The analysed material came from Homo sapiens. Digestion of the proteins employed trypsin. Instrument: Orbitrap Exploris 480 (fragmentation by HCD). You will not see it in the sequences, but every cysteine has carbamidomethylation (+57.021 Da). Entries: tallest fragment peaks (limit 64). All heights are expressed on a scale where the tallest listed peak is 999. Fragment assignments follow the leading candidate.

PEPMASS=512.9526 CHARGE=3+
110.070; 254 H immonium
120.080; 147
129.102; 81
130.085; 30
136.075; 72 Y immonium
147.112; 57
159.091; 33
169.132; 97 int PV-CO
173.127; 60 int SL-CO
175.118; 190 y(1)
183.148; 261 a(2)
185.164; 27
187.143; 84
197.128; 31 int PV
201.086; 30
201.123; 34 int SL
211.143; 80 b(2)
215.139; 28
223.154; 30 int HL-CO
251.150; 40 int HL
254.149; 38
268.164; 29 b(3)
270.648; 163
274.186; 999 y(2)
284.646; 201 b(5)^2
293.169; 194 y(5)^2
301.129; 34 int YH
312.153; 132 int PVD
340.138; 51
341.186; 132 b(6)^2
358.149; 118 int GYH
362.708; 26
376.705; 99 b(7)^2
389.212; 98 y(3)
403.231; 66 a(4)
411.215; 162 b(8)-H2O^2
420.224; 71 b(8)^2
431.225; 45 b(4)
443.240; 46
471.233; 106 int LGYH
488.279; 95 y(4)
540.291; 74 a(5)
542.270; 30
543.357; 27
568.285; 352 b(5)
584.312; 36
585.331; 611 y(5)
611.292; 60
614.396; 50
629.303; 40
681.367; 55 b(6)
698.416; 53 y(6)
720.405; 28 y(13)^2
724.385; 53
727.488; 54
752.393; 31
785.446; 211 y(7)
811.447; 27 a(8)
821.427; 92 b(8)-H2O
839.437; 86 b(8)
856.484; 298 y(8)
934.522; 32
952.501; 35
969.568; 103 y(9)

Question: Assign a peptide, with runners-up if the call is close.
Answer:
  PLGYHLASLPVDVR (prob. 0.99)

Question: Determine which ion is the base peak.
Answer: Ion y(2) is the peak at m/z 274.186: the last 2 residues (VR), charge 1+.

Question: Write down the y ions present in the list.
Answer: y1, y2, y3, y4, y5, y6, y7, y8, y9 and y13.

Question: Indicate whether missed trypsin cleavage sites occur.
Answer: None were missed.